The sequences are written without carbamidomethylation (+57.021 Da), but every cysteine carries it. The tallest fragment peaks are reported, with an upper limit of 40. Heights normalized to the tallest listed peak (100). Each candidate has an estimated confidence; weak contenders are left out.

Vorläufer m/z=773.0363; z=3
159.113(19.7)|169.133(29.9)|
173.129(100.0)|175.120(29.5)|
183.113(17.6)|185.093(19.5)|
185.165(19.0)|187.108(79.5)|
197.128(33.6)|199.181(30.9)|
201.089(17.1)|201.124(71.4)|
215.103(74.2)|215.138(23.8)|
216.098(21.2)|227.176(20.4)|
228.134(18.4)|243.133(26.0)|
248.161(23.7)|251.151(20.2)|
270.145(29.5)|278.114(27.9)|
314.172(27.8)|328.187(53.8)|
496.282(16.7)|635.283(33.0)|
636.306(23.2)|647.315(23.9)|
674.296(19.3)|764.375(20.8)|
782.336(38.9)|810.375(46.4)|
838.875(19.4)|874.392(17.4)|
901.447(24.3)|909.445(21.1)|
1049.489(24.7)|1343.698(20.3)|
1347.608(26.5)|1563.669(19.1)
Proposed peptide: no peptide assigned

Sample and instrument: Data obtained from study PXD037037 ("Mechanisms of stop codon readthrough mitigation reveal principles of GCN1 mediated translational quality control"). Organisms in this study: Caenorhabditis elegans and Homo sapiens. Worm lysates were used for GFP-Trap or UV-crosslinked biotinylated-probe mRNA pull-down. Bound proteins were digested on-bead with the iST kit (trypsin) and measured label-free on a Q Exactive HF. Protease: trypsin. The mass spectrometer used was Q Exactive HF, with HCD as the fragmentation method.